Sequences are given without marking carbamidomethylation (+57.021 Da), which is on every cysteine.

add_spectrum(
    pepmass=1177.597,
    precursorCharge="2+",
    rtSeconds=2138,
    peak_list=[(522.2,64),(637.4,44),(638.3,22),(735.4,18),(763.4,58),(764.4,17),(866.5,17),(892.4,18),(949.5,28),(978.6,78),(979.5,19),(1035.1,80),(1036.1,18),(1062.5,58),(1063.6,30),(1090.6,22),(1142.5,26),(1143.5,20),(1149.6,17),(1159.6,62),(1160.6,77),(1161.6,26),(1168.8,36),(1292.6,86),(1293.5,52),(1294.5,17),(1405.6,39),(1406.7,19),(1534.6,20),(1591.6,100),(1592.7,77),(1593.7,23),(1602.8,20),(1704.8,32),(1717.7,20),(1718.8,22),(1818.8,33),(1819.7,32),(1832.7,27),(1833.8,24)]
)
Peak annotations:
y4	522.2
y5 +D	637.4
y11	1292.6
y12 +I	1405.6
y13 +E	1534.6
y14 +G	1591.6
y15 +I	1704.8
y16 +N	1818.8
y17(2+) +H	978.6
y18(2+) +L	1035.1
b6	763.4
b8 +GE	949.5
b9 +I	1062.5
b14	1602.8
b15 +D	1717.7
b16 +D	1832.7
b19(2+) +YIA	1090.6
a6	735.4
a10	1149.6
p-H2O(2+)	1168.8
y5 iso1	638.3
b6 iso1	764.4
b9 iso1	1063.6
y11 iso1	1293.5
y12 iso1	1406.7
y14 iso1	1592.7
b15 iso1	1718.8
y16 iso1	1819.7
b16 iso1	1833.8
Match: WVLHNIGEIDPTNIDDYIAR [99%]
PTMs: none
Formula: C106H160N28O33
Calculated monoisotopic mass: 2353.1703 Da
Bonds covered: 12 of 19
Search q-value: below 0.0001
Measured neutral mass: 2353.179 Da
Order taken from the database: W1-V2, D10-I14, Y17-A19

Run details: Sample source (organism): Eubacterium limosum. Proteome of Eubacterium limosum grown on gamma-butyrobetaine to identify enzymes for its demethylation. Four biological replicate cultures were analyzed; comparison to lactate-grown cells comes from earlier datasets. Sample details: strain: ATCC 8486; genome: CP019962.1; material: cells; treatment: gamma-butyrobetaine as growth substrate; dose: 50 mM; medium: defined anaerobic low salt medium. Peptides were generated by digestion with trypsin. These spectra were measured on Orbitrap Fusion. Fragments were measured at unit resolution, so match them within 0.5 m/z.